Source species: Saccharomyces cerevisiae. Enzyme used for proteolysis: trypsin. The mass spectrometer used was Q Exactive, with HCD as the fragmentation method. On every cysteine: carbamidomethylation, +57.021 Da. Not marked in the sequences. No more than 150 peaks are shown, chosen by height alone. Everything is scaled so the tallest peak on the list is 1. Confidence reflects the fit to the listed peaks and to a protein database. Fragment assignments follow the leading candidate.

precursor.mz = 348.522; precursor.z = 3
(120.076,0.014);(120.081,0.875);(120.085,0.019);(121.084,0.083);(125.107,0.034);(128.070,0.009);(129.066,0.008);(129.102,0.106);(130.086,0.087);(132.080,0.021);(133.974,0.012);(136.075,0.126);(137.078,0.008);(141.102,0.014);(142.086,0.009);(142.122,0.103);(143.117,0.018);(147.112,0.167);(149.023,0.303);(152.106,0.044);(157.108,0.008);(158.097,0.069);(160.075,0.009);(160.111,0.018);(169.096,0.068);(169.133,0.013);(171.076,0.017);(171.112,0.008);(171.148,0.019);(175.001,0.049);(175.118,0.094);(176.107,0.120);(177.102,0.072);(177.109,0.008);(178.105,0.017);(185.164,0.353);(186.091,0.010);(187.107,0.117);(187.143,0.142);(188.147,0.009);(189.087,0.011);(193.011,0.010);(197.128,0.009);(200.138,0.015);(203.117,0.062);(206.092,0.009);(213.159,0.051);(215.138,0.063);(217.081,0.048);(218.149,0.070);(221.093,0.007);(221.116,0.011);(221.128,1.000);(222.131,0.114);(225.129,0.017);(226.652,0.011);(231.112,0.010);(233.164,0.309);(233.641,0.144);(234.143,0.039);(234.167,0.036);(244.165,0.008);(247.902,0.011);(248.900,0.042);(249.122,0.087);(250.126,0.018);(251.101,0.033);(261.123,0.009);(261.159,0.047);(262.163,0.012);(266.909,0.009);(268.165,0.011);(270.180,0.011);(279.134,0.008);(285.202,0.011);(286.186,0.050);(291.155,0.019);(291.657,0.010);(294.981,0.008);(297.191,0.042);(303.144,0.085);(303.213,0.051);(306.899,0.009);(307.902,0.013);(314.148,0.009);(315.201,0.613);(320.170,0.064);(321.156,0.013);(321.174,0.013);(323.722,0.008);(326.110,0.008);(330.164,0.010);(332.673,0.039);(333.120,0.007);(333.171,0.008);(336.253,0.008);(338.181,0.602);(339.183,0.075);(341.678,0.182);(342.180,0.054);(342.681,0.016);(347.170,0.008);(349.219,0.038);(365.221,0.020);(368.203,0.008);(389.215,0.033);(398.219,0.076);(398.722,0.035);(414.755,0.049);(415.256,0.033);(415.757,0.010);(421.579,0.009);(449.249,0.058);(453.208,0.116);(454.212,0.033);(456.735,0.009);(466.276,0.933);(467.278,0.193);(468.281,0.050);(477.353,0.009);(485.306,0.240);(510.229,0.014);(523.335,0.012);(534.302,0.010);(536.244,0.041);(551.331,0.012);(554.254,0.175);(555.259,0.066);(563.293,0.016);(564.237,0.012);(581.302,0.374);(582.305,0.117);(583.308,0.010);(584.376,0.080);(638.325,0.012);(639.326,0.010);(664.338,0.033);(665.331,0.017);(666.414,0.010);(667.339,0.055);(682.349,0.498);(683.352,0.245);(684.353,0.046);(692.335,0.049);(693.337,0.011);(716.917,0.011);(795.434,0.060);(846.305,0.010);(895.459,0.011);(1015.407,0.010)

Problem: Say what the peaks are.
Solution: 120.081 -> immonium F; 121.084 -> immonium F isotope; 129.102 -> y1-H2O; 130.086 -> y1-NH3; 136.075 -> immonium Y; 137.078 -> immonium Y isotope; 147.112 -> y1; 187.143 -> int LT-CO; 188.147 -> int LT-CO isotope; 189.087 -> int TD-CO; 197.128 -> int LT-H2O; 215.138 -> int LT; 217.081 -> int TD; 221.128 -> a2; 222.131 -> a2 isotope; 225.129 -> y3-NH3++; 231.112 -> b2-H2O; 233.164 -> int FL-CO; 233.641 -> y3++; 234.143 -> y3++ isotope; 234.167 -> int FL-CO isotope; 249.122 -> b2; 250.126 -> b2 isotope; 261.159 -> int FL; 262.163 -> int FL isotope; 285.202 -> y2-H2O; 286.186 -> y2-NH3; 291.155 -> y4++; 291.657 -> y4++ isotope; 303.213 -> y2; 320.170 -> int YR; 321.174 -> int YR isotope; 330.164 -> int LTD; 332.673 -> y5-H2O++; 333.171 -> y5-H2O++ isotope; 341.678 -> y5++; 342.180 -> y5++ isotope; 342.681 -> y5++ 2nd isotope; 389.215 -> y6-H2O++; 398.219 -> y6++; 398.722 -> y6++ isotope; 449.249 -> y3-NH3; 466.276 -> y3; 467.278 -> y3 isotope; 468.281 -> y3 2nd isotope; 536.244 -> int TDYR; 563.293 -> y4-H2O; 581.302 -> y4; 582.305 -> y4 isotope; 583.308 -> y4 2nd isotope; 664.338 -> y5-H2O; 682.349 -> y5; 683.352 -> y5 isotope; 684.353 -> y5 2nd isotope; 795.434 -> y6

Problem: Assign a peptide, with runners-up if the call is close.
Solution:
#1 TFLTDYRK - almost certain

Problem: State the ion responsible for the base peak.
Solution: mz=221.128; ion=a2; description=the first 2 residues (TF), charge 1+, minus CO